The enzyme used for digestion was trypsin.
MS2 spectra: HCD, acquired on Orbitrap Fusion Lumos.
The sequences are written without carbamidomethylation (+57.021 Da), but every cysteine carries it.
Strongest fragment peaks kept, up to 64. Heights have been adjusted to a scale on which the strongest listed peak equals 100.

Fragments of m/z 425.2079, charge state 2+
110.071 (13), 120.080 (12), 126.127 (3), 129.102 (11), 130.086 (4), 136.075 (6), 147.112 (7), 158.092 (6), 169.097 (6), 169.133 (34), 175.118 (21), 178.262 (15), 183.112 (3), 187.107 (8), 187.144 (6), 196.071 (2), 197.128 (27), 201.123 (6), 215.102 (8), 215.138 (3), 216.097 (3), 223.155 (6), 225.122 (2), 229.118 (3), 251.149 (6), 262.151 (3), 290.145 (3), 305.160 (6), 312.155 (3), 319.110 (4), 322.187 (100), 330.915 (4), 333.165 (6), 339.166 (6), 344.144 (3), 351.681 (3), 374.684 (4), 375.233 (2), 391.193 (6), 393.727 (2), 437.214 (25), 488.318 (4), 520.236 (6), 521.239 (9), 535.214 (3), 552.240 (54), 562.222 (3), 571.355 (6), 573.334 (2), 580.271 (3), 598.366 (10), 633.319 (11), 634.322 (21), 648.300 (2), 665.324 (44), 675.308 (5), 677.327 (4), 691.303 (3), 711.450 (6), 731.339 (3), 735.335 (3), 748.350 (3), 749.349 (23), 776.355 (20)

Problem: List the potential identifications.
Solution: ATPEEFR
Chance of being right: 95%
Could also be: nothing close

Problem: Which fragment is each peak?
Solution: y2 = 322.187; y1 = 175.118; imm(F) = 120.080; y2-NH3 = 305.160; y1-NH3 = 158.092; y5++ = 339.166; y5 = 677.327; y4 = 580.271

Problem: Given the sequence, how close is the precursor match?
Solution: The calculated value is m/z 425.2087, and the resulting error is -1.9 ppm.

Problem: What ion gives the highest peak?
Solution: The peak at m/z 322.187 is assigned to y2, which represents the last 2 residues (FR), charge 1+.

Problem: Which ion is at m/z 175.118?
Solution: The m/z 175.118 peak is y1, meaning the last residue (R), charge 1+.

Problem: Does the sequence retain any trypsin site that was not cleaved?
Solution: No.